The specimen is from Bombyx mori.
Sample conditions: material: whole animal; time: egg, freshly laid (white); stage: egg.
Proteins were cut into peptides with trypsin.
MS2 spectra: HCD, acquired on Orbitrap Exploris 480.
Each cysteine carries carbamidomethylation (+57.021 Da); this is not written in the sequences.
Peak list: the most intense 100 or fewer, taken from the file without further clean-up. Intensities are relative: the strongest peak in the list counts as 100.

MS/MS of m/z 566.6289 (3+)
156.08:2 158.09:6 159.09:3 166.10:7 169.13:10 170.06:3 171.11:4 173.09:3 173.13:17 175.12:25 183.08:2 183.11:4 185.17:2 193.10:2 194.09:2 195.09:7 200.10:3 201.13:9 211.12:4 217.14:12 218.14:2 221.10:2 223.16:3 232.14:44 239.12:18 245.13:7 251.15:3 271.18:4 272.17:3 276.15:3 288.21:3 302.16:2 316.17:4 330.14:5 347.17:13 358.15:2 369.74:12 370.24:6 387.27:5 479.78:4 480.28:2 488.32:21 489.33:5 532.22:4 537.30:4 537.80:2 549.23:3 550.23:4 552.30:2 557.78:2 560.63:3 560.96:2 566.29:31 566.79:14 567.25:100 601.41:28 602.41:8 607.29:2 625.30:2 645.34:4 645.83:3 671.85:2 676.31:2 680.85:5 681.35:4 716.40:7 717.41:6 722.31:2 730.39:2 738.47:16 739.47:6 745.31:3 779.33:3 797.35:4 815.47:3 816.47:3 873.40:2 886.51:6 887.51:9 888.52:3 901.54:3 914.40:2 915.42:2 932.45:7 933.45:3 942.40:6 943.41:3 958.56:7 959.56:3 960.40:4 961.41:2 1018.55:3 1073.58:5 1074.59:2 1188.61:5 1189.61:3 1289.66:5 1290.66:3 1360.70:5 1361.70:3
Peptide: HTVATDDGYHLTVLR
Match confidence: firm
Modifications: none
Precursor error: +6.8 ppm
Backbone bonds with an ion: 13 of 14
Cleavage: one end was not made by the enzyme
Fragment assignments: y1-NH3 158.09, int VA 171.11, int AT 173.09, int TV-CO 173.13, y1 175.12, int TV-H2O 183.11, int TV 201.13, a2 211.12, b2-H2O 221.10, int HL-CO 223.16, b2 239.12, int HL 251.15, y2-NH3 271.18, y2 288.21, int GYH 358.15, y6++ 369.74, y6++ M+1 370.24, y3 387.27, y8++ 479.78, y8++ M+1 480.28, y4 488.32, y4 M+1 489.33, y9++ 537.30, y9++ M+1 537.80, p-H2O+++ 560.63, p-H2O+++ M+1 560.96, y5 601.41, y5 M+1 602.41, b6-H2O 607.29, b6 625.30, y11++ 645.34, y11++ M+1 645.83, y12-H2O++ 671.85, y12++ 680.85, y12++ M+1 681.35, b7-H2O 722.31, y13++ 730.39, y6 738.47, y6 M+1 739.47, b8-H2O 779.33, b8 797.35, y7 901.54, b9-H2O 942.40, b9-H2O M+1 943.41, y8 958.56, y8 M+1 959.56, y9 1073.58, y9 M+1 1074.59, y10 1188.61, y10 M+1 1189.61, y11 1289.66, y11 M+1 1290.66, y12 1360.70, y12 M+1 1361.70